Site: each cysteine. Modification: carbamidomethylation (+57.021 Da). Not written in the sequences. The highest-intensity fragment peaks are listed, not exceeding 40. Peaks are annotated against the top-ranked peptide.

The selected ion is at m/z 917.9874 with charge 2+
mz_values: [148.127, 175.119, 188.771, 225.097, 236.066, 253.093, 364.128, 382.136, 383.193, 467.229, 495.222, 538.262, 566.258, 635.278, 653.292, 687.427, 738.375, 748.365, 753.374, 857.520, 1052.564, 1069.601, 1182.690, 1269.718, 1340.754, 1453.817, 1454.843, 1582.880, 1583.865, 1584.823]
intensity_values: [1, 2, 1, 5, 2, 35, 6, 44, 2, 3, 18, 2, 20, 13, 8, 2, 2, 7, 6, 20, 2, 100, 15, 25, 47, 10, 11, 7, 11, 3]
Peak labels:
175.119 y1
857.520 y8
1069.601 y10
1182.690 y11
1269.718 y12
1340.754 y13
1582.880 y15
253.093 b2
382.136 b3
495.222 b4
566.258 b5
653.292 b6
1052.564 y10-17
364.128 b3-18
635.278 b6-18
748.365 b7-18
225.097 a2
467.229 a4
538.262 a5
383.193 internal PDAV
Possible identities:
* DHELASLPDAVLQSLAR 0.99
Precursor mass error: +1.0 ppm
Share of listed intensity explained: 89%
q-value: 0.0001
Protein: Actin-related protein 10 (LOC113499376, A0A7E5W4U8)
Location: 252-268

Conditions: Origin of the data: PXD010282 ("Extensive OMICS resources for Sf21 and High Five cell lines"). Species in the dataset: Spodoptera frugiperda and Trichoplusia ni. Experimental condition: strain: High Five; material: cells; extract: tryptic peptides, high pH reversed-phase prefractionated; method: MaxQuant Andromeda peak list, HCD FTMS. Peptides were generated by digestion with trypsin. Charge deconvolution was applied to those fragments whose charge was readable.